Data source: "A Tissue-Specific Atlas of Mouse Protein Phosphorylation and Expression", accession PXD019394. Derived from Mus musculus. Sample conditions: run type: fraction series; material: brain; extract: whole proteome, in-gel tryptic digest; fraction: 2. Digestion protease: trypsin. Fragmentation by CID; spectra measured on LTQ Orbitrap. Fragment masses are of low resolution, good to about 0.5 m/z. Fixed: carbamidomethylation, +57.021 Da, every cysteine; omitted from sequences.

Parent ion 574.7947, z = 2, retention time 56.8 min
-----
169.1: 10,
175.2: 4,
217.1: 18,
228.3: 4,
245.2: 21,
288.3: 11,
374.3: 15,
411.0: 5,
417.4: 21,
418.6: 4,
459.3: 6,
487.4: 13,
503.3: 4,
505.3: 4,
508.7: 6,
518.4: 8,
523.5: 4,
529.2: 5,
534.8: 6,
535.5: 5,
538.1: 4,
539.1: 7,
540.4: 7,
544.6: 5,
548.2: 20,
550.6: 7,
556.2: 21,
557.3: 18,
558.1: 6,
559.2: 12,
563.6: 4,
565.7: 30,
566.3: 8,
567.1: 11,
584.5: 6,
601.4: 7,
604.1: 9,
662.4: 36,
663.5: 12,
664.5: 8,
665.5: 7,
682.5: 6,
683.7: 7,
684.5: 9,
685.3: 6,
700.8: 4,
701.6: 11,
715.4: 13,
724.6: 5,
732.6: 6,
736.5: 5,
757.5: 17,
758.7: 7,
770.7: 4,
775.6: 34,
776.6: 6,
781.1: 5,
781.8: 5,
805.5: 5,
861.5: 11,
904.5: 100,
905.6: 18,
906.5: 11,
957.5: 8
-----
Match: LMELNMEIR, probability 0.99
Modified residues: none
Molecular formula: C48H85N13O15S2
Mass error: +1.6 ppm
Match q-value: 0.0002
From protein: Protein furry homolog (Fry, E9Q8I9)
Precursor neutral mass: 1147.575 Da
Order not shown by the fragments: none
Peak identities: 175.2 y1+, 217.1 a2+, 245.2 b2+, 288.3 y2+, 374.3 b3+, 417.4 y3+, 487.4 b4+, 518.4 y8++, 584.5 b5-NH3+, 601.4 b5+, 662.4 y5+, 663.5 y5+ iso1, 715.4 b6-NH3+, 732.6 b6+, 757.5 y6-H2O+, 758.7 y6-H2O+ iso1, 775.6 y6+, 776.6 y6+ iso1, 861.5 b7+, 904.5 y7+, 905.6 y7+ iso1, 957.5 b8-NH3+